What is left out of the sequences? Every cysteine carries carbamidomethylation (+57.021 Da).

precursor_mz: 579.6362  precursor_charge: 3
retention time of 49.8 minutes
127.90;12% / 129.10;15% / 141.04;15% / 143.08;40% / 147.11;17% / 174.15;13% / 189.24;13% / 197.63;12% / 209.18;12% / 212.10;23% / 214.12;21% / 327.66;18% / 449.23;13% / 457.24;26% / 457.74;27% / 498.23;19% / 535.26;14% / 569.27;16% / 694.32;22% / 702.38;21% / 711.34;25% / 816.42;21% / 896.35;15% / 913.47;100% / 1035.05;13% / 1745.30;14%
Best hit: AAAPTQNGLPNANEQLK, high, 90%
Calculated mass: 1735.8853 Da; Intensity explained: 68%; Bond coverage: 7 of 16; Organism: Trichoplusia ni; Stretches of unproven order: P4-G8, A12-L16
Ion assignments:
* 129.10 = y1-18
* 143.08 = b2
* 147.11 = y1
* 212.10 = int PN
* 214.12 = b3
* 457.24 = y8^2+
* 457.74 = y8^2+ M+1
* 498.23 = int PTQNG
* 694.32 = b8-17
* 702.38 = y6
* 711.34 = b8
* 816.42 = y7
* 913.47 = y8

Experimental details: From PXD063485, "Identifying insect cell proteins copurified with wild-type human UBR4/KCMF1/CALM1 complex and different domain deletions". Sample organism: Trichoplusia ni. Experimental condition: strain: High Five cells; material: purified recombinant human UBR4/KCMF1/CALM1 complex with copurified insect proteins; extract: HisTrap affinity and size-exclusion purification. The peptides result from digestion with trypsin. Spectra were acquired by HCD fragmentation; the instrument was Orbitrap Exploris 480.